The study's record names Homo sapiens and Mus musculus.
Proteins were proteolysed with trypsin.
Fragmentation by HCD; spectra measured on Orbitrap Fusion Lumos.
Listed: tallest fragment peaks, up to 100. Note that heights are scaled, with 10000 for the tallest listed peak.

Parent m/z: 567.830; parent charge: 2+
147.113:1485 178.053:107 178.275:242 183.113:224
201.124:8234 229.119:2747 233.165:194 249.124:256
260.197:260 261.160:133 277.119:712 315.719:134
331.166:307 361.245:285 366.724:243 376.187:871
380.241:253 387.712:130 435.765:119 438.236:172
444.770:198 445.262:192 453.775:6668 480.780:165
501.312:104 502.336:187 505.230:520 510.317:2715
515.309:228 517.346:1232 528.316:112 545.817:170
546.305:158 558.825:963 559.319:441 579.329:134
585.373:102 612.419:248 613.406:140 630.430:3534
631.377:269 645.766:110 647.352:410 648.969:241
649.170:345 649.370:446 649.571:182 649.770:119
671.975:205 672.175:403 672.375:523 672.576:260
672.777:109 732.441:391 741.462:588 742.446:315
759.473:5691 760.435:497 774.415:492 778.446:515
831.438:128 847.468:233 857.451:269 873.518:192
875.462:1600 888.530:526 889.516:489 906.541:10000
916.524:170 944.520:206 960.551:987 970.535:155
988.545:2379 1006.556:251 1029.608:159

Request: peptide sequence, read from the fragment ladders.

With a charge of 2+, the precursor at m/z 567.830 amounts to 1133.645 Da as a neutral molecule.

Start at 19.018 (water plus a proton) and follow the y series from the C-terminus:
y1 147.113: +128.095 = K
y2 260.197: +113.084 = L/I
y3 361.245: +101.048 = T
y4 517.346: +156.101 = R
y5 630.430: +113.084 = L/I
y6 759.473: +129.043 = E
y7 906.541: +147.068 = F
Mass difference, last y ion to MH+: 228.11 = a gap, perhaps D + L/I, or E + V, or M + P

b-ion ladder, read starting at the N-terminus, from a single proton (1.007):
b2 229.119: +228.112 = a gap, perhaps D + L/I, or E + V, or M + P
b3 376.187: +147.068 = F
b4 505.230: +129.043 = E
b6 774.415: +269.185 = a gap, perhaps L/I + R
b7 875.462: +101.047 = T
b8 988.545: +113.083 = L/I
Mass difference, last b ion to MH+ minus H2O: 128.10 = K

Partial sequence: {228.112}FELRTLK. Mass does not tell L from I, so L stands for either.

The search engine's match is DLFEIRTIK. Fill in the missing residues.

- DL: calculated 228.111, observed 228.112
Total: 1133.644 Da calculated, 1133.645 Da from the precursor.

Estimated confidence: high
Ion assignments:
* 147.113 = y1
* 260.197 = y2
* 361.245 = y3
* 517.346 = y4
* 630.430 = y5
* 315.719 = y5++
* 759.473 = y6
* 380.241 = y6++
* 906.541 = y7
* 453.775 = y7++
* 510.317 = y8++
* 229.119 = b2
* 376.187 = b3
* 505.230 = b4
* 774.415 = b6
* 387.712 = b6++
* 875.462 = b7
* 438.236 = b7++
* 988.545 = b8
* 612.419 = y5-H2O
* 613.406 = y5-NH3
* 741.462 = y6-H2O
* 742.446 = y6-NH3
* 888.530 = y7-H2O
* 889.516 = y7-NH3
* 444.770 = y7-H2O++
* 445.262 = y7-NH3++
* 501.312 = y8-H2O++
* 857.451 = b7-H2O
* 970.535 = b8-H2O
* 201.124 = a2
* 847.468 = a7
* 960.551 = a8
* 558.825 = precursor-H2O++
* 559.319 = precursor-NH3++
* 233.165 = internal LF-CO
* 249.124 = internal FE-CO
* 261.160 = internal LF
* 277.119 = internal FE
* 546.305 = internal FEIR